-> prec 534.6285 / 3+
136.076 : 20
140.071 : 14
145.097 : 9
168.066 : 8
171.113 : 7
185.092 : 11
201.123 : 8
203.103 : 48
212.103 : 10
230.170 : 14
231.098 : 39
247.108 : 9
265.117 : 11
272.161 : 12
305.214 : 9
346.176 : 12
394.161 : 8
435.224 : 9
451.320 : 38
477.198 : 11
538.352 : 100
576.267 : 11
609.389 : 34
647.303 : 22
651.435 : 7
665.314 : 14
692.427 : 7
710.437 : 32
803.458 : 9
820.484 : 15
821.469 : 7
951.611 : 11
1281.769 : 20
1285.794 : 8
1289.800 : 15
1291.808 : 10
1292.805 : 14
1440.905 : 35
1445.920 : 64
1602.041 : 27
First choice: TEYTVAVQTASK[TMTpro]
How sure: near certain, 99%
PTMs: a TMTpro tag on K12 | Elemental formula: C64[13C]7H117N15[15N]2O24 | Matched intensity: 61% | Backbone bonds with an ion: 7 of 11
Marked peaks:
136.076 : 20 <immonium Y>
140.071 : 14 <?>
145.097 : 9 <?>
168.066 : 8 <?>
171.113 : 7 <int. VA>
185.092 : 11 <?>
201.123 : 8 <int. TV>
203.103 : 48 <a2>
212.103 : 10 <?>
230.170 : 14 <?>
231.098 : 39 <b2>
247.108 : 9 <int. YT-H2O>
265.117 : 11 <int. YT>
272.161 : 12 <int. TVA>
305.214 : 9 <cleaved tag>
346.176 : 12 <?>
394.161 : 8 <b3>
435.224 : 9 <int. YTVA>
451.320 : 38 <y1>
477.198 : 11 <b4-H2O>
538.352 : 100 <y2>
576.267 : 11 <b5-H2O>
609.389 : 34 <y3>
647.303 : 22 <b6-H2O>
651.435 : 7 <?>
665.314 : 14 <b6>
692.427 : 7 <y4-H2O>
710.437 : 32 <y4>
803.458 : 9 <?>
820.484 : 15 <y5-H2O>
821.469 : 7 <y5-NH3>
951.611 : 11 <?>
1281.769 : 20 <?>
1285.794 : 8 <?>
1289.800 : 15 <?>
1291.808 : 10 <?>
1292.805 : 14 <?>
1440.905 : 35 <?>
1445.920 : 64 <?>
1602.041 : 27 <?>

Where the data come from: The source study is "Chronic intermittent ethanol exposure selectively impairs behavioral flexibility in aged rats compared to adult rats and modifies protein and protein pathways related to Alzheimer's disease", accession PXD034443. The material is from Rattus norvegicus. Peptides were generated by digestion with trypsin. Mass spectrometer used: Q Exactive HF.